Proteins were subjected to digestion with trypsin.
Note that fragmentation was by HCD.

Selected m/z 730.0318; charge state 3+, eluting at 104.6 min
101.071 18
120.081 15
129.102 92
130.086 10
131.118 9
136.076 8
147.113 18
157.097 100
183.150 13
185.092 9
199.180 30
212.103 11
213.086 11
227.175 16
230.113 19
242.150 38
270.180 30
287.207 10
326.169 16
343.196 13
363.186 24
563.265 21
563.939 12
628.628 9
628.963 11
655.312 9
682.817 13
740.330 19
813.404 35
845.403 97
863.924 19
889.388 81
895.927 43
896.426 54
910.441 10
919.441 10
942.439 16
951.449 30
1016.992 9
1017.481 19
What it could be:
- (carb)-LLQTPIDM(ox)SLKPNDAESEK, 85%
Modifications: carbamylation on the N-terminus and oxidation on M8
Cleavages seen: 11 of 18
Interpreted peaks:
| m/z | ion |
|---|---|
| 101.071 | immonium Q |
| 129.102 | a1 |
| 130.086 | y1-NH3 |
| 147.113 | y1 |
| 157.097 | b1 |
| 212.103 | int. PN |
| 230.113 | int. QT |
| 242.150 | int. LQ |
| 270.180 | b2 |
| 326.169 | int. PID |
| 343.196 | int. LQT |
| 363.186 | y3 |
| 563.265 | y5 |
| 682.817 | y12 2+ |
| 740.330 | y13 2+ |
| 813.404 | b14 2+ |
| 845.403 | y15 2+ |
| 863.924 | y16-CH4SO 2+ |
| 889.388 | y8 |
| 895.927 | y16 2+ |
| 896.426 | y16 2+ isotope |
| 951.449 | y17-NH3 2+ |
| 1017.481 | y9 |